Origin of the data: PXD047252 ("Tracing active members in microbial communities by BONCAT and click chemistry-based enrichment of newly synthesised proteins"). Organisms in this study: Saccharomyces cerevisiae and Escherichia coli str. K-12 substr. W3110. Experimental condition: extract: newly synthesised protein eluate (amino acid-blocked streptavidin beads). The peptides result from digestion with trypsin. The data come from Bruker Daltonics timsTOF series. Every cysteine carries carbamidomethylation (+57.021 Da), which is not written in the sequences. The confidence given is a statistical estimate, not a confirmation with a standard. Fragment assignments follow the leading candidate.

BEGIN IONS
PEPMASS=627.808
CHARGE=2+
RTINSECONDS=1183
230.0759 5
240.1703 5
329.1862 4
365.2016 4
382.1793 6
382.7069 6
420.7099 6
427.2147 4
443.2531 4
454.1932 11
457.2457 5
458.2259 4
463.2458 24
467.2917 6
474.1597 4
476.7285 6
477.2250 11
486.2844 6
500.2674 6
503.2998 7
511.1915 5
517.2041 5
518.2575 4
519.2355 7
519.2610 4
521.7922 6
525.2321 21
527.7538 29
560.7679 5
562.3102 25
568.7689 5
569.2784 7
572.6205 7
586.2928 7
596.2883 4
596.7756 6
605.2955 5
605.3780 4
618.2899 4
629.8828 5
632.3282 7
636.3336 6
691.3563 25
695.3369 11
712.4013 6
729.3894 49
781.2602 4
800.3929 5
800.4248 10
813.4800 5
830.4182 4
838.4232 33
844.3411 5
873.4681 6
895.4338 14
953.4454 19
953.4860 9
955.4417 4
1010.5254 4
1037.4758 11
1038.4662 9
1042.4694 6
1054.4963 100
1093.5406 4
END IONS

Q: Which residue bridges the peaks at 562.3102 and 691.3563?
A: Here the gap is 129.0461, a match for glutamate (E) with its residue mass of 129.0426.

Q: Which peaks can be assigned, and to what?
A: y3 = 463.2458, y7(2+) = 477.2250, y8-17(2+) = 519.2355, y8(2+) = 527.7538, y4 = 562.3102, y9-17(2+) = 568.7689, y5 = 691.3563, y6 = 838.4232, y7 = 953.4454, y8-17 = 1037.4758, y8 = 1054.4963

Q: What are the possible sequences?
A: TVTDFEVCKR, probability 0.99

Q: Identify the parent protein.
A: Alpha-galactosidase (melA, P06720, Escherichia coli), residues 95 to 104.

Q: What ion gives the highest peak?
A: For m/z 1054.4963, the assignment is y8: the last 8 residues (TDFEVCKR), charge 1+.

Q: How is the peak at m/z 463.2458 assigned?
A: m/z 463.2458 corresponds to y3, i.e. the last 3 residues (CKR), charge 1+.

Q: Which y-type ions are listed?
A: y3, y4, y5, y6, y7 and y8.